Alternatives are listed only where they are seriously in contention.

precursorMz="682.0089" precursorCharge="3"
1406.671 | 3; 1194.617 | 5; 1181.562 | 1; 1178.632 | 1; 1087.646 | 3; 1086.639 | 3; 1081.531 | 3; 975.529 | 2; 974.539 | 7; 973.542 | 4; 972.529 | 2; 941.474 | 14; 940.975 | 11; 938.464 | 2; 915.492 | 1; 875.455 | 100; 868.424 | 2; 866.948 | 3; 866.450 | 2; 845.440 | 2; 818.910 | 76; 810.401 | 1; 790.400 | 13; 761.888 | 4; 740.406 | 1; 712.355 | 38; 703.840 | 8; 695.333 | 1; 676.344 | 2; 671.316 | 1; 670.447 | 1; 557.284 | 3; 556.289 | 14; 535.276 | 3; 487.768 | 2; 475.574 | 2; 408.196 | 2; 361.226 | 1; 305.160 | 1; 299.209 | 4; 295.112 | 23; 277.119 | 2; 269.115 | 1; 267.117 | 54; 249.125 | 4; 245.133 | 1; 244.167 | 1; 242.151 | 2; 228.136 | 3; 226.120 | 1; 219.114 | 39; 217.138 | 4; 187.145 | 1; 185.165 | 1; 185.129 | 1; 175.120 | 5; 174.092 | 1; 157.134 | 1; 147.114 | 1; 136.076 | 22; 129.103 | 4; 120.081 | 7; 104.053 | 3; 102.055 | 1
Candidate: YMLGGVPQELREDSFFR, almost certain, 99%
Calculated mass: 2042.9884 Da | Error: +8.1 ppm | Bond coverage: 10 of 16 | Taxon: Nitratidesulfovibrio vulgaris | Precursor neutral mass: 2043.005 Da | Order taken from the database: P7-E9, L10-E12, S14-F16
Assigned peaks:
- 102.055: imm E
- 104.053: imm M
- 120.081: imm F
- 136.076: imm Y
- 175.120: y1
- 217.138: int ML-CO
- 226.120: int PQ
- 228.136: int LGG
- 245.133: int ML
- 267.117: a2
- 295.112: b2
- 305.160: y2-NH3
- 408.196: b3
- 535.276: y8++
- 556.289: y4
- 671.316: y5
- 703.840: y11-NH3++
- 712.355: y11++
- 761.888: y12++
- 790.400: y13++
- 810.401: y14-NH3++
- 818.910: y14++
- 866.450: y15-H2O++
- 866.948: y15-H2O++ 13C
- 875.455: y15++
- 940.975: y16++
- 941.474: y16++ 13C
- 1181.562: y9-NH3
- 1406.671: y11-NH3

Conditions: Species listed for the study: Nitratidesulfovibrio vulgaris str. Hildenborough and Methanococcus maripaludis S2. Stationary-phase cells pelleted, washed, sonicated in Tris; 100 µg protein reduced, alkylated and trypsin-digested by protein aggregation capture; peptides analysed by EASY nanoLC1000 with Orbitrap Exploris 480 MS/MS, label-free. The sample: material: whole cells; medium: CCMA medium, anaerobic, 37 °C; time: stationary phase. The protease here was trypsin. Spectra were recorded on Orbitrap Exploris 480 using HCD fragmentation.